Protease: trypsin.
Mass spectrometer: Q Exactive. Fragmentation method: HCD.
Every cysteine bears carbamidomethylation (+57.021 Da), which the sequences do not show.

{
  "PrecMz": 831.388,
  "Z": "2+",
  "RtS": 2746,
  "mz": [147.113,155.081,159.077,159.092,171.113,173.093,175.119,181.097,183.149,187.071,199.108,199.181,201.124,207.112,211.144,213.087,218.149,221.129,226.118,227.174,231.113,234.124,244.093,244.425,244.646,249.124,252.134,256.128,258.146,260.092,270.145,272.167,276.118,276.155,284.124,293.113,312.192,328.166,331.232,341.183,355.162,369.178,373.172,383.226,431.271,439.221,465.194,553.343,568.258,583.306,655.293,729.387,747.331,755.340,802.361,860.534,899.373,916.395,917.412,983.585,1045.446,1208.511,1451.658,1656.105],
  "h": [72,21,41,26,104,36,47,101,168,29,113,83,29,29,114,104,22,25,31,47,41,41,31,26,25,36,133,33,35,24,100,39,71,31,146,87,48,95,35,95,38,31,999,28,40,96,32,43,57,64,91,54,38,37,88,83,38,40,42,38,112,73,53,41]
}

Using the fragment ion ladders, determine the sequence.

For the precursor at m/z 831.388 in charge state 2+, the neutral mass is 1660.761 Da.

In the y series, reading runs from the C-terminus and begins at water plus a proton (19.018):
y1 147.113: +128.095 = K
y2 276.155: +129.042 = E
y3 439.221: +163.066 = Y
y4 568.258: +129.037 = E
y5 655.293: +87.035 = S
y6 802.361: +147.068 = F
y8 1045.446: +243.085 = a mass that would fit D + Q, or E + N, or G + W
y9 1208.511: +163.065 = Y
Gap from the last y ion to MH+: 453.26 = a gap, not read here

From the N-terminus, the b series, with one proton (1.007) as its origin:
b2 211.144: +210.137 = a mass that would fit L/I + P
b3 312.192: +101.048 = T
b4 383.226: +71.034 = A

The complement of y 1208.511 lies 71.04 from b 383.226: A

Together the steps give {210.137}TAAY{243.085}FSEYEK, with each open stretch written as its mass.

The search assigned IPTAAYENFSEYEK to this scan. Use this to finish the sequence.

IP accounts for the 210.137 gap (calc. 210.137).
EN accounts for the 243.085 gap (calc. 243.086).
The whole peptide comes to 1660.762 Da, against 1660.761 measured.

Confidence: 0.99
Ion assignments: y1+ at 147.11, a2+ at 183.15, b2+ at 211.14, internal PTA-H2O at 252.13, y2-H2O+ at 258.15, internal PTA at 270.15, y2+ at 276.16, b3+ at 312.19, internal PTAA at 341.18, b4+ at 383.23, y3+ at 439.22, y4+ at 568.26, y5+ at 655.29, y6+ at 802.36, y7-NH3+ at 899.37, y8+ at 1045.45, y9+ at 1208.51